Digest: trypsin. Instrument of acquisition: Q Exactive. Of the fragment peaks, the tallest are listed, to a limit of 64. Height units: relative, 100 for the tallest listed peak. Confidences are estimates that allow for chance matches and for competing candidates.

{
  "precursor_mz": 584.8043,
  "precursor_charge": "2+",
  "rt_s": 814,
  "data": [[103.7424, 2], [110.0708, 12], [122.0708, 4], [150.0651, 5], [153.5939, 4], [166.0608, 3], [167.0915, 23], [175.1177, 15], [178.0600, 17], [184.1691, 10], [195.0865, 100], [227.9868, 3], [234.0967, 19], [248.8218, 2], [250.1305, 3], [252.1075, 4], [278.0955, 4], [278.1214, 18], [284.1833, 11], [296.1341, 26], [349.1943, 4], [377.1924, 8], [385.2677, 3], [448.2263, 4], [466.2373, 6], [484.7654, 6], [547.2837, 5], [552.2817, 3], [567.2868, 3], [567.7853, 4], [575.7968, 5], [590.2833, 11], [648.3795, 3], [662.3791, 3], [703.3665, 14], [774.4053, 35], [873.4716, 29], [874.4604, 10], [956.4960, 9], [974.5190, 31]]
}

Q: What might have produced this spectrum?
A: GHTVAITAGGER (0.99)

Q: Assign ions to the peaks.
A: [(110.0708, "imm H"), (167.0915, "a2"), (175.1177, "y1"), (195.0865, "b2"), (278.1214, "b3-H2O"), (296.1341, "b3"), (377.1924, "b4-H2O"), (448.2263, "b5-H2O"), (466.2373, "b5"), (547.2837, "y11-H2O++"), (575.7968, "p-H2O++"), (590.2833, "y6"), (703.3665, "y7"), (774.4053, "y8"), (873.4716, "y9"), (974.5190, "y10")]

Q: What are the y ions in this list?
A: y1, y6, y7, y8, y9 and y10.

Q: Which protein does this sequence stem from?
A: DUF3501 domain-containing protein (NITMOv2_4339, A0A0K2GIE2), residues 114 to 125.